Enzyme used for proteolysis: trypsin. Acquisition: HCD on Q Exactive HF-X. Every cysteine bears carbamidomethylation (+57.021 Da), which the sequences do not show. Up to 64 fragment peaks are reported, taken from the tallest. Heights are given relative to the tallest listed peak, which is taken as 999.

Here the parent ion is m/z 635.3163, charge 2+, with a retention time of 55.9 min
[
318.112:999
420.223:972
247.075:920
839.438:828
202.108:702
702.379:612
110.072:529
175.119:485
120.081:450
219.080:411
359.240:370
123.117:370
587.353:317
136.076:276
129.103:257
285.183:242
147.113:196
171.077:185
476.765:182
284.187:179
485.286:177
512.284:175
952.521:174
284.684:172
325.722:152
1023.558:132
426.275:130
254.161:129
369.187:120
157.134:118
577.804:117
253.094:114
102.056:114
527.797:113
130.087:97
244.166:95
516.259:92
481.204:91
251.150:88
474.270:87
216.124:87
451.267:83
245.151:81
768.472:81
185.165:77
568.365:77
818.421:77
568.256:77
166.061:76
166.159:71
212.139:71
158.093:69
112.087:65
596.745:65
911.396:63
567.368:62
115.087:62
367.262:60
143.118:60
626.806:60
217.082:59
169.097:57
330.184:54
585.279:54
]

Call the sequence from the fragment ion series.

Taking the precursor at m/z 635.3163 with its charge of 2+, we get a neutral mass of 1268.618 Da.

y ladder (C-terminus first), start = water + proton (19.018):
y1 175.119: +156.101 = R
y3 359.240: +184.121 = a gap consistent with A + L/I
y4 474.270: +115.030 = D
y5 587.353: +113.083 = L/I
y6 702.379: +115.026 = D
y7 839.438: +137.059 = H
y8 952.521: +113.083 = L/I
y9 1023.558: +71.037 = A
Going from the last y ion to the whole peptide (MH+): 246.07 = a gap consistent with D + M

b series, reading in from the N-terminus, initial value a proton (1.007):
b2 247.075: +246.068 = a gap consistent with D + M
b3 318.112: +71.037 = A
b5 568.256: +250.144 = a gap consistent with H + L/I
b? 911.396: +343.140 = a gap, left open
Subtract the last b ion from the whole peptide (MH+, less water): 340.22 = a gap, left open

What the steps support is [246.068 Da]ALHDLD[184.121 Da]R; they leave the rest open. L stands for leucine or isoleucine, which have the same mass.

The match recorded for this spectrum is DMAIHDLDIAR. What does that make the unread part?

- DM: calculated 246.067, observed 246.068
- IA: calculated 184.121, observed 184.121
Total: 1268.618 Da calculated, 1268.618 Da from the precursor.

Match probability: 99%
Peaks accounted for: b3 = 318.11, y7^2+ = 420.22, b2 = 247.08, y7 = 839.44, y6 = 702.38, Imm-H = 110.07, y1 = 175.12, a2 = 219.08, y3 = 359.24, y5 = 587.35, y8^2+ = 476.77, y9^2+ = 512.28, y8 = 952.52, y9 = 1023.56, y10^2+ = 577.80, HD internal = 253.09, HDLD internal = 481.20, IH internal = 251.15, y4 = 474.27, b5 = 568.26, y1-NH3 = 158.09, Imm-R-NH3 = 112.09, b8 = 911.40, parent-NH3^2+ = 626.81